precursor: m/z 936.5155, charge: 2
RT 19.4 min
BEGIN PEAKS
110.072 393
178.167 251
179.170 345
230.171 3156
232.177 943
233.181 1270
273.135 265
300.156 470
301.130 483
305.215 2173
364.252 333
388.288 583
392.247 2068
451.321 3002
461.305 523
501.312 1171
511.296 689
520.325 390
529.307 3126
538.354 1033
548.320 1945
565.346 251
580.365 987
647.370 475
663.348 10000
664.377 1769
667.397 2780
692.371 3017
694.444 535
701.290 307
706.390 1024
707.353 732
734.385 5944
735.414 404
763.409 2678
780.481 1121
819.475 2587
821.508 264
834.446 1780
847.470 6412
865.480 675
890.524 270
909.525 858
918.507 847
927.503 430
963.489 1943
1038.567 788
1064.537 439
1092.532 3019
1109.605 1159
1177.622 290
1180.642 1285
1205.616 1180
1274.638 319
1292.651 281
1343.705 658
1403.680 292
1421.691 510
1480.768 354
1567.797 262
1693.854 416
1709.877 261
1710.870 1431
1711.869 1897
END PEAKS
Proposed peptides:
- [TMTpro]-SHYAAEEISEK[TMTpro]: high, 90%
Mods: a TMTpro tag on the N-terminus and a TMTpro tag on K11; Chemical formula: C70[13C]14H132N16[15N]4O27; Monoisotopic mass: 1870.9922 Da; Precursor mass error: +13.0 ppm; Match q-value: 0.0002; Protein's organism: Mus musculus; Observed mass: 1871.016 Da
Peak annotations:
Imm-H 110.07
HY-CO internal 273.14
HY internal 301.13
tag ion 305.22
a1 364.25
b1 392.25
y1 451.32
a2 501.31
b2-H2O 511.30
b2 529.31
y2 580.37
y9-H2O²⁺ 663.35
a3 664.38
y3 667.40
b3 692.37
a4 735.41
b4 763.41
y4 780.48
b5 834.45
y5 909.53
p-H2O²⁺ 927.50
b6 963.49
y6 1038.57
a7 1064.54
b7 1092.53
y7 1109.61
a8 1177.62
y8 1180.64
b8 1205.62
b9-H2O 1274.64
b9 1292.65
y9 1343.71
b10-H2O 1403.68
b10 1421.69
y10 1480.77

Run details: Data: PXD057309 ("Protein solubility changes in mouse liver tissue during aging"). Biological source: Mus musculus. For digestion, trypsin was used. Acquired on Orbitrap Exploris 480 with HCD.